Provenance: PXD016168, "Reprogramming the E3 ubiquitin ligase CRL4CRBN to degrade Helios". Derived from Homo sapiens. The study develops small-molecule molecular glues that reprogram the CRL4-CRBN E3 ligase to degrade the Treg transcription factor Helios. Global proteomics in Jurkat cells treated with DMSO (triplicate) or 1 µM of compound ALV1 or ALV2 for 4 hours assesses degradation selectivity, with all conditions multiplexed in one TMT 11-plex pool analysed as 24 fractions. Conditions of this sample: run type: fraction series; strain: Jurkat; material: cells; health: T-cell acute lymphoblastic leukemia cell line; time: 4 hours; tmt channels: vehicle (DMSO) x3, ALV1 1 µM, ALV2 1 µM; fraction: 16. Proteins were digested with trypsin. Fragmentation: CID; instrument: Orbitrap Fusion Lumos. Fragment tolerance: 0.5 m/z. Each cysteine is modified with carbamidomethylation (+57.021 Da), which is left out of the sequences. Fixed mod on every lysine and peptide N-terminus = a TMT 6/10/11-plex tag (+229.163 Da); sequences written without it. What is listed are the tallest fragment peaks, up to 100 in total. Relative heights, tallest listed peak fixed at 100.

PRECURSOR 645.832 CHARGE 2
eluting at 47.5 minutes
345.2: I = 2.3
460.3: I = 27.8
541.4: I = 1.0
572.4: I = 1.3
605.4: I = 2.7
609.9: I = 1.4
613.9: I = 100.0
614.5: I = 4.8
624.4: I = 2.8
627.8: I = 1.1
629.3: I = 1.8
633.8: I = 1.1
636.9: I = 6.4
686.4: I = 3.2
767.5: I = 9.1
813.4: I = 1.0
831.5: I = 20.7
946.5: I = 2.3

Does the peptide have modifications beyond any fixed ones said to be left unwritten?
Yes, record oxidation on M6.

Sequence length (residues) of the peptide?
9 residues long.

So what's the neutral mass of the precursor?
The m/z less the proton mass (1.00728), all multiplied by 2, is 1289.649 Da.

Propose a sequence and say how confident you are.
DDPELM(+15.99)LGR (0.99)

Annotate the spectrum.
b2+: 460.3
y5+: 605.4
p-H2O++: 636.9
b4+: 686.4
y7-H2O+: 813.4
y7+: 831.5